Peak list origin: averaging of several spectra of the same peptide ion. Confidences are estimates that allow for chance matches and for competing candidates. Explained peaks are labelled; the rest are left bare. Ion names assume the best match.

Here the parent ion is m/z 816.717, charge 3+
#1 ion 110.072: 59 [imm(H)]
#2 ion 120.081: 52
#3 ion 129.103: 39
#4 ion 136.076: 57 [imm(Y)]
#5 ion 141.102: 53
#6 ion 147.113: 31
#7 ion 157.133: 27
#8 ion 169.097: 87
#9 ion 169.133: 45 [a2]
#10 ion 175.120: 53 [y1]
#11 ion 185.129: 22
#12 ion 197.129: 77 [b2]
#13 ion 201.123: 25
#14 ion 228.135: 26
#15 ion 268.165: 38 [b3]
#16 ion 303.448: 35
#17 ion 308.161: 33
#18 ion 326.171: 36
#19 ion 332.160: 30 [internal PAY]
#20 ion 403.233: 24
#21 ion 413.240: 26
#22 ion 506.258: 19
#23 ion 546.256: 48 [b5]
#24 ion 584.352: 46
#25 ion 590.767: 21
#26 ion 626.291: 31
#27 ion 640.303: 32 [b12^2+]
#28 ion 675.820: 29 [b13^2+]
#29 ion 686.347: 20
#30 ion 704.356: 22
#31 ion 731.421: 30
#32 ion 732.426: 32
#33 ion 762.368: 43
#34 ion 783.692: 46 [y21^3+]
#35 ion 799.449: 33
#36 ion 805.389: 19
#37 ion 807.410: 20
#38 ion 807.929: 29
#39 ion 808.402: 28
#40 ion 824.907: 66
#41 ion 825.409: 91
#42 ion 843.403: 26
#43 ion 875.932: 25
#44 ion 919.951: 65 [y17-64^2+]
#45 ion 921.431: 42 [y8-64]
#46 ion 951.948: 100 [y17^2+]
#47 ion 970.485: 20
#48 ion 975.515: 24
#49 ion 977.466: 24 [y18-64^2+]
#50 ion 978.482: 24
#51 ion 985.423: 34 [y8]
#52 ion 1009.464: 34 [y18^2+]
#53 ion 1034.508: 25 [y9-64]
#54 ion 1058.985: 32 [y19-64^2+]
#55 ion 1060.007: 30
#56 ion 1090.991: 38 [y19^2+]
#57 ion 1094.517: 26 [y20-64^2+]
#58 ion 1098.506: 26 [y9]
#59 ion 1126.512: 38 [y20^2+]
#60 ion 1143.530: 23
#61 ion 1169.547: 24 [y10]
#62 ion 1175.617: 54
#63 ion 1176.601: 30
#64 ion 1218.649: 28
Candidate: VPAYDPEAVAEHAIGMM[+15.9949]M[+15.9949]TLNR
Confidence: 35%
Could also be: VPAYDPEAVAEHAIGM[+15.9949]MM[+15.9949]TLNR (25%); VPAYDPEAVAEHAIGM[+15.9949]M[+15.9949]MTLNR (25%)
Source protein: D-lactate dehydrogenase (ldhA, P52643) | Position in protein: 97-118 | Species: Escherichia coli

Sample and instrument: organism=Escherichia coli. These are HCD spectra.